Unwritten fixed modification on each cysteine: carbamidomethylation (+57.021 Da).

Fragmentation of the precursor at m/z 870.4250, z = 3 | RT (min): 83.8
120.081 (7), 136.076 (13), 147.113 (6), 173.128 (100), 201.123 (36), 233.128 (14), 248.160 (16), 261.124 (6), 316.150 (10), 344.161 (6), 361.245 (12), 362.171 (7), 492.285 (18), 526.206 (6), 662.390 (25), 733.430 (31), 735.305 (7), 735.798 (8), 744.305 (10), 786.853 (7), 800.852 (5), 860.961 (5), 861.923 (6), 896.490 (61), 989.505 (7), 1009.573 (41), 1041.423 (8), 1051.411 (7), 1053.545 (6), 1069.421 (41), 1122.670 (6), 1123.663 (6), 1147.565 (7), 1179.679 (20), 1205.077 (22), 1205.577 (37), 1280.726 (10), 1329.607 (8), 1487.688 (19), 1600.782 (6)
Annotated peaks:
y1 +K: 147.113
y2 +T: 248.160
y3 +L: 361.245
y4 +M: 492.285
y6 +GI: 662.390
y7 +A: 733.430
y8 +Y: 896.490
y9 +L: 1009.573
y11 +GI: 1179.679
y12 +T: 1280.726
y18^2: 989.505
y21^2 +GMQ: 1147.565
y22^2 +D: 1205.077
b2 +TV: 201.123
b3 +D: 316.150
b10: 1069.421
b10-H2O: 1051.411
a2: 173.128
a10: 1041.423
int(PY-CO): 233.128
int(PY): 261.124
int(TPY-H2O): 344.161
int(TPY): 362.171
immonium Y: 136.076
y22^2 iso1: 1205.577
Candidates, best first: {"TVDGMQQEGTPYTGILYAGIMLTK with a sodium ion in place of a proton (+21.982 Da); the site is not settled": "90%"}
Protein match: Trifunctional purine biosynthetic protein adenosine-3 (GART, P22102)
Species: Homo sapiens

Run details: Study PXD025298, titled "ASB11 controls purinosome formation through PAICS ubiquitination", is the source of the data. The analysed material came from Homo sapiens. The study asks how the E3 ligase adaptor ASB11 controls purinosome formation through ubiquitination of the purine synthesis enzyme PAICS. Cells overexpressing ASB11 (heavy SILAC) or an empty vector (light SILAC) were treated with MG132 and mixed, and ubiquitinated peptides were enriched to map ASB11 substrates. Sample conditions: material: kidney cells; treatment: proteasome inhibitor MG132; dose: 1 mM; time: 16 hours; medium: SILAC DMEM with 10% dialyzed fetal bovine serum; extract: K-ε-GG ubiquitin remnant peptide enrichment; method: SILAC (heavy Arg10/Lys6 vs light), Orbitrap Elite; silac mix: ASB11 overexpression (heavy) vs empty vector (light). The proteins underwent trypsin digestion. Fragmentation | HCD.